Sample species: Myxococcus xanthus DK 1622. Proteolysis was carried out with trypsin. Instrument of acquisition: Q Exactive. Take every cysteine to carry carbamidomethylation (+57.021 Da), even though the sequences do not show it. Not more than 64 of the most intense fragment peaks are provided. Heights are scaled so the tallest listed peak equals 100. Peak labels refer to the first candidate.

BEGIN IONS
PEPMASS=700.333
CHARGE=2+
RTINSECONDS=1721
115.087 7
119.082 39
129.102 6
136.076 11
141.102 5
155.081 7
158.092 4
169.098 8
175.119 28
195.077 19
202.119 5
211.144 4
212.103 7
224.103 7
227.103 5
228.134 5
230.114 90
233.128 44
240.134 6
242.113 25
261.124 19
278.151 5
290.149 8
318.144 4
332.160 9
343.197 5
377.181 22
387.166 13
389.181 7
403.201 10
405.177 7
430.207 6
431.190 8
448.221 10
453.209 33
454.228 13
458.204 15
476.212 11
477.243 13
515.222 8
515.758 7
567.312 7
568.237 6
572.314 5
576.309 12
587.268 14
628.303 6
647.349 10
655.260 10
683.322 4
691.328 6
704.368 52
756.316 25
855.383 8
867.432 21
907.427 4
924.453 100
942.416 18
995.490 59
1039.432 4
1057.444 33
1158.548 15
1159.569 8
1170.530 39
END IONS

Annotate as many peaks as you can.
136.076 = immonium Y; 155.081 = GP internal; 158.092 = y1-NH3; 175.119 = y1; 224.103 = b3-H2O; 228.134 = GAV internal; 233.128 = PY-CO internal; 242.113 = b3; 261.124 = PY internal; 318.144 = GPY internal; 332.160 = PYA internal; 377.181 = a4; 387.166 = b4-H2O; 389.181 = GPYA internal; 405.177 = b4; 448.221 = a5; 458.204 = b5-H2O; 476.212 = b5; 477.243 = y4; 515.222 = b6-H2O; 576.309 = y5; 628.303 = y12(2+); 647.349 = y6; 691.328 = p-H2O(2+); 704.368 = y7; 867.432 = y8; 907.427 = y9-NH3; 924.453 = y9; 995.490 = y10; 1158.548 = y11

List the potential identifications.
SGPYAGYGAVSNTR, confident

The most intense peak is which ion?
At m/z 924.453 the ion is y9, which denotes the last 9 residues (GYGAVSNTR), charge 1+.